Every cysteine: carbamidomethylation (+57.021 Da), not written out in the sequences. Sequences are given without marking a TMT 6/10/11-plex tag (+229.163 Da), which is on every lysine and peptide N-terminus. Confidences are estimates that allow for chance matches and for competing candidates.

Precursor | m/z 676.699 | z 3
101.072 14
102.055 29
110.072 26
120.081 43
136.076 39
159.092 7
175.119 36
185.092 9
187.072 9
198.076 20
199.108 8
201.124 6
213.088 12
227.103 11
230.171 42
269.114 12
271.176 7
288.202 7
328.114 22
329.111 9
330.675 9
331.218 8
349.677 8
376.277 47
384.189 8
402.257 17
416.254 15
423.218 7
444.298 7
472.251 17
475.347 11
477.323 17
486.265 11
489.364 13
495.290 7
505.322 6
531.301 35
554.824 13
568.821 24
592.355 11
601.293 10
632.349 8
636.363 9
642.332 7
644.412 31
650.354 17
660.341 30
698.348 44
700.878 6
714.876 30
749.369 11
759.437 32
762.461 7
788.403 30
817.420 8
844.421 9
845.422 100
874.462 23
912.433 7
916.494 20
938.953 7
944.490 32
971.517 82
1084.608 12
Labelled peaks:
* 175.119 = y1
* 288.202 = y2
* 444.298 = y4
* 644.412 = y6
* 759.437 = y7
* 874.462 = y8
* 971.517 = y9
* 486.265 = y9 2+
* 1084.608 = y10
* 331.218 = b1
* 402.257 = b2
* 531.301 = b3
* 660.341 = b4
* 788.403 = b5
* 845.422 = b6
* 944.490 = b7
* 271.176 = y2-NH3
* 642.332 = b4-H2O
* 632.349 = a4
* 916.494 = a7
* 185.092 = int PD-CO
* 201.124 = int LS
* 213.088 = int PD
* 328.114 = int PDD
* 101.072 = imm. Q
* 102.055 = imm. E
* 230.171 = intact tag
Matches:
* TAEEQGVLPDDLSGVIR (0.99)
Modifications: only the fixed ones; Elemental formula: C84[13C]4H147N22[15N]O31; Explained intensity: 54%; Cleavages seen: 14 of 16; Specificity: one end was not made by the enzyme

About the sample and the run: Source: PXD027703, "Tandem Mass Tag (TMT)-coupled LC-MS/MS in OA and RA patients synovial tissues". Species: Homo sapiens. The sample: run type: fraction series; material: synovial tissue; mixed groups: rheumatoid arthritis pools and osteoarthritis pools; extract: high pH reversed-phase peptide fraction. Proteolysis was carried out with trypsin. Instrument: Q Exactive, HCD.